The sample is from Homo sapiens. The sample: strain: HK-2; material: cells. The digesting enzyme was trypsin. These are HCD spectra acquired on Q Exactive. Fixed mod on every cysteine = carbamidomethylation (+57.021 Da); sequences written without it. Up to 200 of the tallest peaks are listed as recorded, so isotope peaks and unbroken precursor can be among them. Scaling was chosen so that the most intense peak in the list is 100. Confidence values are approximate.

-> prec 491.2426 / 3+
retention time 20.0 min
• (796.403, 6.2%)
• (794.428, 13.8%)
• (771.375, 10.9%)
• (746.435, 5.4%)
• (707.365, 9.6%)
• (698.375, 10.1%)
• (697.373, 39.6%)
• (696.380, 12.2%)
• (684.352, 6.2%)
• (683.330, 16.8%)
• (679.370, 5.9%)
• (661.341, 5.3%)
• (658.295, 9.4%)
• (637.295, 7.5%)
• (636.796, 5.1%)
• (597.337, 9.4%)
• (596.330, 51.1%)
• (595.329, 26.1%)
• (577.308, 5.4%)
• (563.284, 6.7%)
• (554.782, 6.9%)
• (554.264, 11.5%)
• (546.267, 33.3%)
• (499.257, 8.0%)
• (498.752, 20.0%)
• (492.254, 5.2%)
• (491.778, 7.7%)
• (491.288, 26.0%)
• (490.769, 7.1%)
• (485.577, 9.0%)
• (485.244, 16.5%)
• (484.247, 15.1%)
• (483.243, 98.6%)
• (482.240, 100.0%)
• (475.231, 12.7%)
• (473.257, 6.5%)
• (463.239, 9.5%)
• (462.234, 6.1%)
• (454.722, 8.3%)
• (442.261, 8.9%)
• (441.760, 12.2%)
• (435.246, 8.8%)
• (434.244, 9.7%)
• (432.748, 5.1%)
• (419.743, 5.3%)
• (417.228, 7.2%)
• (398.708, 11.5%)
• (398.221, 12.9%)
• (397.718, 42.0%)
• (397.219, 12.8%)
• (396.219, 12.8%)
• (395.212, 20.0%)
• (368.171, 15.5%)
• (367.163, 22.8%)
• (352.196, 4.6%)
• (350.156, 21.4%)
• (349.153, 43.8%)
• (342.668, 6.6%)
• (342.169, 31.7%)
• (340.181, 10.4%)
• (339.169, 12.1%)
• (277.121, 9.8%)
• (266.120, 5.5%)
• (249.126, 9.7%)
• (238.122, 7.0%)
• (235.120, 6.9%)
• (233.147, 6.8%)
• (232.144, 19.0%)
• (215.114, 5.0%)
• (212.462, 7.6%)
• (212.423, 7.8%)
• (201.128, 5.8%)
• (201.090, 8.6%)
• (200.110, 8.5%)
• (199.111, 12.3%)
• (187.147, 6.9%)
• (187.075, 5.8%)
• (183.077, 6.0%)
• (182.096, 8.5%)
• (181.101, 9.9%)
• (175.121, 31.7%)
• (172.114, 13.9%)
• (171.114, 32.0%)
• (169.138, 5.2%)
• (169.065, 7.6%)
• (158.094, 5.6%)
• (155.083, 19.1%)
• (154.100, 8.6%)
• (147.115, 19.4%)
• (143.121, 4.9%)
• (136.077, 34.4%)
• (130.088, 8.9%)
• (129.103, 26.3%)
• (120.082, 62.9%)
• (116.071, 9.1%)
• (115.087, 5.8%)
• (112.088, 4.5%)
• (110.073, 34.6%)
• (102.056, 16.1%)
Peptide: QAFEAELHANADR [99%]
Chemical formula: C62H94N20O22
Monoisotopic mass: 1470.6852 Da
Mass error: +14.1 ppm
Intensity explained: 24%
Cleavages seen: 6 of 12
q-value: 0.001
From protein: Spectrin alpha chain, non-erythrocytic 1 (SPTAN1, Q13813)
Protein positions: 1593-1605
Protein's organism: Homo sapiens
Observed mass: 1470.706 Da
Stretches of unproven order: Q1-E4, A5-E6, N10-D12
Interpreted peaks:
175.121,y1+
475.231,y4+
238.122,y4++
546.267,y5+
683.330,y6+
342.169,y6++
398.708,y7++
498.752,y9++
158.094,y1-NH3+
554.264,y10-H2O++
182.096,b2-H2O+
183.077,b2-NH3+
658.295,b6-H2O+
771.375,b7-H2O+
454.722,b8-H2O++
102.056,imm E
110.073,imm H
112.088,imm R-NH3
120.082,imm F
342.668,y6++ M+1
499.257,y9++ M+1